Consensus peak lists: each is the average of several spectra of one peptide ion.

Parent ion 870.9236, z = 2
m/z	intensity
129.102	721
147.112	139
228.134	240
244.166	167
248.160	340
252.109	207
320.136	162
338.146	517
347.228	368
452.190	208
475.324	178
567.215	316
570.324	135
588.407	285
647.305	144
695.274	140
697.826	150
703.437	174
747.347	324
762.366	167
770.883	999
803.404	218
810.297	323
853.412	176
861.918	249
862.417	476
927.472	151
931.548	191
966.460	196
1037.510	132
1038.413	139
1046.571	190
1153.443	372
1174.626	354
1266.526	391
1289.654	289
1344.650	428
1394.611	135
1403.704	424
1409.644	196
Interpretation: AEHNDGADIDDLKVTK 0.99
Molecular formula: C72H117N21O29; Backbone bonds with an ion: 12 of 15; Source protein: Large ribosomal subunit protein uL22 (rplV, P61175); Location: 58-73; Taxon: Escherichia coli
Assignments: 147.112 = y1; 248.160 = y2; 347.228 = y3; 475.324 = y4; 588.407 = y5; 703.437 = y6; 931.548 = y8; 1046.571 = y9; 1174.626 = y11; 1289.654 = y12; 1403.704 = y13; 770.883 = y14++; 338.146 = b3; 452.190 = b4; 567.215 = b5; 695.274 = b7; 810.297 = b8; 1038.413 = b10; 1153.443 = b11; 1266.526 = b12; 1394.611 = b13; 747.347 = b14++; 129.102 = y1-H2O; 762.366 = y14-NH3++; 320.136 = b3-H2O; 861.918 = parent-H2O++; 862.417 = parent-NH3++; 252.109 = int HN

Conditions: The sample was sourced from Escherichia coli. Fragmentation = HCD.